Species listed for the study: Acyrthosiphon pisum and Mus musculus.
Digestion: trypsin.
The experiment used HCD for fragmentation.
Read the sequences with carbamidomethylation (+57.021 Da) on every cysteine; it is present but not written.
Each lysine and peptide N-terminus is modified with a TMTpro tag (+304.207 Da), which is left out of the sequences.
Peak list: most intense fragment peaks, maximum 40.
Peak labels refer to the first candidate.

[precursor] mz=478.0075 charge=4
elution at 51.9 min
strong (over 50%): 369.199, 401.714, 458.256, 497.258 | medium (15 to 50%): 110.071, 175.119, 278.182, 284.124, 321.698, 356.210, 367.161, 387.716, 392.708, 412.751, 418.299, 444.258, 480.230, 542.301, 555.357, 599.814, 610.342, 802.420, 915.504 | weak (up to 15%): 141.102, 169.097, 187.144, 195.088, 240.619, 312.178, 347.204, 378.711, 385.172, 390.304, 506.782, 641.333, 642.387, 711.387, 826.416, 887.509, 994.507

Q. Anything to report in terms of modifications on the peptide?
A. Modifications to report: none.

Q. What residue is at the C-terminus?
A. It is arginine (R).

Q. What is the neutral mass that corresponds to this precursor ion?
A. 1908.001 Da, where the mass equals 4 times (m/z − 1.00728).

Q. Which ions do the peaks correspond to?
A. 175.12 y1 +R | 312.18 y2 +H | 369.20 y3 +G | 497.26 y4 +Q | 610.34 y5 +L | 711.39 y6 +T | 826.42 y7 +D | 994.51 y9 +PA | 418.30 b1 +L | 555.36 b2 +H | 278.18 b2^2 | 642.39 b3 +S | 321.70 b3^2 | 802.42 b4 +C | 401.71 b4^2 | 915.50 b5 +L | 458.26 b5^2 | 506.78 b6^2 +P | 542.30 b7^2 +A | 599.81 b8^2 +D | 480.23 y4-17 | 240.62 y4-17^2 | 392.71 b4-18^2 | 641.33 b9-18^2 | 390.30 a1 | 887.51 a5 | 141.10 int(PA-28) | 169.10 int(PA) | 195.09 int(GH) | 284.12 int(PAD) | 385.17 int(PADT) | 110.07 imm(H)

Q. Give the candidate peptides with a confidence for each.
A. LHSCLPADTLQGHR
Reliability: 99%